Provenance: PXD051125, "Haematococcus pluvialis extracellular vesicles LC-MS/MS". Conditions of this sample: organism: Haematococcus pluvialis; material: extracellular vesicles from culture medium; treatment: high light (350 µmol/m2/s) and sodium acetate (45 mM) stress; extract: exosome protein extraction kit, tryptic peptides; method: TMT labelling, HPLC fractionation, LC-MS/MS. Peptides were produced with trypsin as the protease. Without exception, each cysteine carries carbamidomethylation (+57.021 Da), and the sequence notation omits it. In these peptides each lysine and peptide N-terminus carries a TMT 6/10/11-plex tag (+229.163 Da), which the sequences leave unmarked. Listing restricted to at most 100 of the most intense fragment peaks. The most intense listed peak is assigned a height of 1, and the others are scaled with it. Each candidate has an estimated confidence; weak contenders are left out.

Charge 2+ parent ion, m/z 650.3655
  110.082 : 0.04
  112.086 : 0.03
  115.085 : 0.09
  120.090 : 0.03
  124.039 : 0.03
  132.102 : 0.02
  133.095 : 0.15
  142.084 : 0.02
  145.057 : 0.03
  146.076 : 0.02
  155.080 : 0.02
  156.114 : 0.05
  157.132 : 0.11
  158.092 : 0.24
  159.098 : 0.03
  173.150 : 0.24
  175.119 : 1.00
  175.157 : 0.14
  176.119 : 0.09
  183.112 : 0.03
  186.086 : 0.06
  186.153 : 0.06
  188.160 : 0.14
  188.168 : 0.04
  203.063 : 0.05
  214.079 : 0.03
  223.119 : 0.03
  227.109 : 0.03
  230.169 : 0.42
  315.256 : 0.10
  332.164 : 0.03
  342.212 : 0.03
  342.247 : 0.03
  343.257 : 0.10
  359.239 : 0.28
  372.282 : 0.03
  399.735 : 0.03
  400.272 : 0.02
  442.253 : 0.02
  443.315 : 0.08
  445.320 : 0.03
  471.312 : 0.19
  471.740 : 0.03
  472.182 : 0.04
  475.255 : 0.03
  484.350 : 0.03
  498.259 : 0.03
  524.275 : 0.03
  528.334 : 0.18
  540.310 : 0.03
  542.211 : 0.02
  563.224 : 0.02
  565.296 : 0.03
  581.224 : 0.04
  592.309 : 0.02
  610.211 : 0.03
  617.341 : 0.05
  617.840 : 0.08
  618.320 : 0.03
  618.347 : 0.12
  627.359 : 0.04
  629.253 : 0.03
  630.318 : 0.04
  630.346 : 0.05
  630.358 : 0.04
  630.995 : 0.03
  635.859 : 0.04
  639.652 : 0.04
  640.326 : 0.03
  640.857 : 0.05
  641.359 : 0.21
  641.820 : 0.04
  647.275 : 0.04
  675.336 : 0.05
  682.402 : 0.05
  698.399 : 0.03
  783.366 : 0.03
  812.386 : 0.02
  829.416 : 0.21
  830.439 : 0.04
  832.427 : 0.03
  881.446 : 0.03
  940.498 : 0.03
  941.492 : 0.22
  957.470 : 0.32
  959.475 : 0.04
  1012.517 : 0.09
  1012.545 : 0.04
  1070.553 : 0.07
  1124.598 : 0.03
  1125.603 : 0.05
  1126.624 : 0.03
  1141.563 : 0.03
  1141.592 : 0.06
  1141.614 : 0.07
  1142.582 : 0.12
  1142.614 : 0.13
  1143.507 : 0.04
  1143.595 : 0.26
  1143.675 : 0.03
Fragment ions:
y1 +R: 175.12
y3 +AI: 359.24
y6 +GSD: 618.32
y7 +G: 675.34
y9 +GP: 829.42
y11 +GA: 957.47
b1 +L: 343.26
b2 +G: 400.27
b3 +A: 471.31
b4 +G: 528.33
b6 +PG: 682.40
b9 +GSD: 941.49
b10 +A: 1012.52
b11 +I: 1125.60
y1-17: 158.09
y3-17: 342.21
y9-17: 812.39
a1: 315.26
a2: 372.28
a3: 443.32
precursor-18(2+): 641.36
int. GP: 155.08
int. GAG: 186.09
int. SD: 203.06
immonium R-17: 112.09
tag ion: 230.17
Call: LGAGPGGSDAIR - 99%
Calculated monoisotopic mass: 1298.7146 Da
Precursor error: +1.5 ppm
Explained intensity: 52%
Observed mass: 1298.716 Da
Residues whose order the peaks leave open: G7-D9